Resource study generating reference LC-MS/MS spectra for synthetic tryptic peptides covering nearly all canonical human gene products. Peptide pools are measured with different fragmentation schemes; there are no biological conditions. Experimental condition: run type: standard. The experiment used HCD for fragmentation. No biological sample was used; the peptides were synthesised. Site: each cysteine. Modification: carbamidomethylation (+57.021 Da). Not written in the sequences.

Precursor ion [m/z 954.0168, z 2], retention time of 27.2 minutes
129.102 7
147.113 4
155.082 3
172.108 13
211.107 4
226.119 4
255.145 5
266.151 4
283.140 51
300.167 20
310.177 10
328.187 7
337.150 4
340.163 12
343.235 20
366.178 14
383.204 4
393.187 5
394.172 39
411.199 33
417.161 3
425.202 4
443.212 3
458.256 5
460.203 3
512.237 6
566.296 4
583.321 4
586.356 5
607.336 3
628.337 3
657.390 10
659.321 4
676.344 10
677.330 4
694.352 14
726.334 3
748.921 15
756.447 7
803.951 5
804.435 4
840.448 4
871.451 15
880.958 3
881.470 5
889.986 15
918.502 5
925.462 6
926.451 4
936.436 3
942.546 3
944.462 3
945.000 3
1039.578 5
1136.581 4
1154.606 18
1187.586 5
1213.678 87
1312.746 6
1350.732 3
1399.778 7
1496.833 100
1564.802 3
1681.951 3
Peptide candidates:
- AGPGQPSVPSSSVVAKDPVK (confidence 0.99)
Formula: C83H139N23O28; Error: +1.6 ppm
Peak assignments: y15+ at 1496.833 | y12+ at 1213.678 | b4+ at 283.140 | b5-NH3+ at 394.172 | b5+ at 411.199 | y3+ at 343.235 | y18++ at 889.986 | y15++ at 748.921 | b8+ at 694.352 | internal GPGQ at 340.163 | b8-H2O+ at 676.344 | y6+ at 657.390 | y14+ at 1399.778 | y1-H2O+ at 129.102 | y13+ at 1312.746 | b5-H2O+ at 393.187 | y4+ at 458.256 | y19++ at 918.502 | y5+ at 586.356 | a4+ at 255.145 | y18-NH3++ at 881.470 | y16-NH3++ at 804.435 | a5+ at 383.204 | internal PGQPSV at 566.296 | b3+ at 226.119 | y1+ at 147.113 | b8-NH3+ at 677.330 | internal GP at 155.082 | b19++ at 880.958 | b17+ at 1564.802